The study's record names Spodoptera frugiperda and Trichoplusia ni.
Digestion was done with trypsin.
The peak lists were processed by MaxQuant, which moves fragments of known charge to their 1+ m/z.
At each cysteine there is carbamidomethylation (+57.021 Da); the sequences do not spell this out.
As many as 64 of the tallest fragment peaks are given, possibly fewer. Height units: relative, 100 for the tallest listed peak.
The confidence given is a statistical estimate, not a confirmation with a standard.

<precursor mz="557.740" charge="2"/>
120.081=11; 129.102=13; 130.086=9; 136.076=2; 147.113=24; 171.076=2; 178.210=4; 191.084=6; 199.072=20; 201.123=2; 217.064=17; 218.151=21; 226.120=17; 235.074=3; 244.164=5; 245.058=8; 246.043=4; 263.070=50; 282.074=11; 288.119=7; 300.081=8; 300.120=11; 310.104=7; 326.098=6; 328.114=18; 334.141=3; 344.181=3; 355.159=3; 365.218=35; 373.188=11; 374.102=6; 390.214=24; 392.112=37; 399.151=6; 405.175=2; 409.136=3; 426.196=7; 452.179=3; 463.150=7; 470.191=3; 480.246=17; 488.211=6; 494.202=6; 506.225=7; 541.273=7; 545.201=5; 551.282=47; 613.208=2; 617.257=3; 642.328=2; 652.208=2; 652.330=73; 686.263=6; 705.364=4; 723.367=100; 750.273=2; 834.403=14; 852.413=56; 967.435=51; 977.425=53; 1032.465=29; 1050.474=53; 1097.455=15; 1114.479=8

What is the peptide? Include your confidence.
M[Oxidation]DEATADFAK
Confidence: near certain, 99%
Other possibilities: nothing close

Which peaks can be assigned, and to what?
147.113 -> y1, 218.151 -> y2, 365.218 -> y3, 480.246 -> y4, 551.282 -> y5, 652.330 -> y6, 723.367 -> y7, 852.413 -> y8, 967.435 -> y9, 263.070 -> b2, 392.112 -> b3, 463.150 -> b4, 129.102 -> y1-H2O, 130.086 -> y1-NH3, 201.123 -> y2-NH3, 834.403 -> y8-H2O, 199.072 -> b2-CH4SO, 245.058 -> b2-H2O, 328.114 -> b3-CH4SO, 374.102 -> b3-H2O, 399.151 -> b4-CH4SO, 686.263 -> b7-CH4SO, 235.074 -> a2, 1114.479 -> p, 288.119 -> int(TAD), 334.141 -> int(ADF), 405.175 -> int(ADFA), 120.081 -> immonium F

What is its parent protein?
Mitochondrial import receptor subunit TOM70 (LOC113497203, A0A7E5VVS0, Trichoplusia ni), residues 356 to 365.

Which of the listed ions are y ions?
y1, y2, y3, y4, y5, y6, y7, y8 and y9.

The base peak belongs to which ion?
m/z 723.367: y7, the last 7 residues (ATADFAK), charge 1+.